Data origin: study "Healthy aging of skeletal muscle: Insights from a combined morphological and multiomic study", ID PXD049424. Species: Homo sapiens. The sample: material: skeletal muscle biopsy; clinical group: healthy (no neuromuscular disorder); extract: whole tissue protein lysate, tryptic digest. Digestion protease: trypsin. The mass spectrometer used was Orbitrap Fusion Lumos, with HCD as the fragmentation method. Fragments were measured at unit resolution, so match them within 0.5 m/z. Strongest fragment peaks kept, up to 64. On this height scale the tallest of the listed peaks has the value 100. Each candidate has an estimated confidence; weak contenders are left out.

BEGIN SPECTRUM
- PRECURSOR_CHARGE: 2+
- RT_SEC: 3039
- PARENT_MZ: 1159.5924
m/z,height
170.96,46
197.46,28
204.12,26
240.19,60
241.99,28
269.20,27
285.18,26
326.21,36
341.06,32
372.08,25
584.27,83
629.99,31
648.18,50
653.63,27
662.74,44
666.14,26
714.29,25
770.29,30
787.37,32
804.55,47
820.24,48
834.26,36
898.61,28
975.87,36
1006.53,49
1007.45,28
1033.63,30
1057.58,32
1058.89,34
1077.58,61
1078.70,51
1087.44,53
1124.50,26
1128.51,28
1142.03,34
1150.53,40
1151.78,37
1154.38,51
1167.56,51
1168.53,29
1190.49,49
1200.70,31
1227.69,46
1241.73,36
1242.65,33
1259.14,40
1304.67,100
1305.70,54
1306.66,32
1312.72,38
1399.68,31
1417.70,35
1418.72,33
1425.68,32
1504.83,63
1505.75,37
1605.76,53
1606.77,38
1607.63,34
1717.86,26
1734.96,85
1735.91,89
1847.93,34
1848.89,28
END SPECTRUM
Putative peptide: VNEKIETSINLAWTAGSNNTR [secure]
PTMs: none
Molecular formula: C98H160N30O35
Theoretical neutral mass: 2317.1662 Da
Precursor mass error: +1.7 ppm
Intensity explained: 51%
Bonds covered: 11 of 20
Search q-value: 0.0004
Species: Homo sapiens
Order not shown by the fragments: V1-K4, T14-A15, G16-R21
Identified fragments: 326.21 b3-NH3; 372.08 y3-H2O; 584.27 b5; 648.18 y6; 820.24 y8; 1006.53 y9; 1007.45 y9 13C; 1077.58 y10; 1078.70 y10 13C; 1128.51 b10; 1150.53 precursor-H2O++; 1190.49 y11; 1241.73 b11; 1242.65 b11 13C; 1304.67 y12; 1305.70 y12 13C; 1312.72 b12; 1417.70 y13; 1418.72 y13 13C; 1504.83 y14; 1505.75 y14 13C; 1605.76 y15; 1606.77 y15 13C; 1717.86 y16-NH3; 1734.96 y16; 1735.91 y16 13C; 1847.93 y17; 1848.89 y17 13C